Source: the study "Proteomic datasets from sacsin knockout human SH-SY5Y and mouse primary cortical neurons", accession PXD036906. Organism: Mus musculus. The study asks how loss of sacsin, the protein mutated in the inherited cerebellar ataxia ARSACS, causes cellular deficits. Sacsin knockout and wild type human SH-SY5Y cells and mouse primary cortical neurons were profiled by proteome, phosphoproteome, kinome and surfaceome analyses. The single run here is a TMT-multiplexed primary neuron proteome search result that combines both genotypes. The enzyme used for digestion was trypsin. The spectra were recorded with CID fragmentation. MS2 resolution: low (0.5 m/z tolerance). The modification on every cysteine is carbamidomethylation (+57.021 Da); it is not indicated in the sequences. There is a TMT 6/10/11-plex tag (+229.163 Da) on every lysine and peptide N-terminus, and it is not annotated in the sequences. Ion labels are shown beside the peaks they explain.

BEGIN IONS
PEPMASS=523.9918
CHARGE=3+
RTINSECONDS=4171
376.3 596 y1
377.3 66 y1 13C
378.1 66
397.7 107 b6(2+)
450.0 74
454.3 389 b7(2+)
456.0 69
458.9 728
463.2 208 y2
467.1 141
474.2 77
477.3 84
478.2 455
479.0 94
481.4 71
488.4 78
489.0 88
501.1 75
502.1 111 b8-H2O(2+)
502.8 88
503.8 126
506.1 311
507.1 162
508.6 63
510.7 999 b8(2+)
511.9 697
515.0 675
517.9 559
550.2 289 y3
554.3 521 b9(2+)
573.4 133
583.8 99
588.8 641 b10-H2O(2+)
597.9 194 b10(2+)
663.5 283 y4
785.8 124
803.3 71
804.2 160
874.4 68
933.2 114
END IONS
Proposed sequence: LPPDAALLSSK, good
Modifications: only the fixed ones
Formula: C66[13C]8H126N14[15N]2O20
Theoretical neutral mass: 1568.9543 Da
Precursor error: -0.5 ppm
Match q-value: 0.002
Taxon: Mus musculus
Precursor neutral mass: 1568.954 Da
Residues whose order the peaks leave open: L1-A6